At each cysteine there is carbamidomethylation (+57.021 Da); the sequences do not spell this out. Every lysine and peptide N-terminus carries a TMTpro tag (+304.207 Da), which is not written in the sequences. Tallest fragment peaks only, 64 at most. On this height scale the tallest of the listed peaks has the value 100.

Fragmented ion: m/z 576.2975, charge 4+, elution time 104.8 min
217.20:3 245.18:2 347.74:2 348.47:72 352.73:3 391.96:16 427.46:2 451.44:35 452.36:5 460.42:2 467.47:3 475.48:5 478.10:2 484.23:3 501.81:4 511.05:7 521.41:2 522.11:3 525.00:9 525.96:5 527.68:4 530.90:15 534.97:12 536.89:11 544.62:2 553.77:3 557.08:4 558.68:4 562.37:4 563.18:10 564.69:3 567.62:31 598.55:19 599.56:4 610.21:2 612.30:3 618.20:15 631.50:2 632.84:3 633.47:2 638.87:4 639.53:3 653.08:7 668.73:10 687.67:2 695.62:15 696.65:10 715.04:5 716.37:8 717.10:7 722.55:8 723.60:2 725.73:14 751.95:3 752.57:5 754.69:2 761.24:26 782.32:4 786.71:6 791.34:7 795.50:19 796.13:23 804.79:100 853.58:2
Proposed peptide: GISCMNTTLSESPFK, carrying a sodium ion in place of a proton (+21.982 Da) at an undetermined site
Match confidence: 0.90
From protein: Inorganic pyrophosphatase (PPA1, Q15181); Residues: 239-253; Species: Homo sapiens
Fragment assignments:
ion	m/z
y3++	348.47
y4++	391.96
y1	451.44
y1 iso1	452.36
b2	475.48
b7++	534.97
b3	562.37
y7++	567.62
y2	598.55
y2 iso1	599.56
y8++	618.20
y9++	668.73
y3	695.62
b4	722.55
b4 iso1	723.60
y10++	725.73
b11++	761.24
b12-H2O++	795.50
b12++	804.79
b5	853.58

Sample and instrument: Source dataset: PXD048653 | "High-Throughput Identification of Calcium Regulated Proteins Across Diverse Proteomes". The sample material stems from Homo sapiens. HEK293T lysate mixed with EGTA, CaCl2, MgCl2 or both, heated 42-62 °C, soluble fraction collected; reduced, alkylated, SP3 cleanup, LysC/trypsin digestion, TMTpro labelling, fractionation; Orbitrap Eclipse LC-MS/MS. The sample: strain: HEK293T; material: cell lysate, soluble fraction after heating; treatment: thermal gradient 42-62 °C (PISA). For digestion, trypsin was used. How were the spectra acquired? On Orbitrap Eclipse, using CID. Fragment m/z values are accurate only to about 0.5.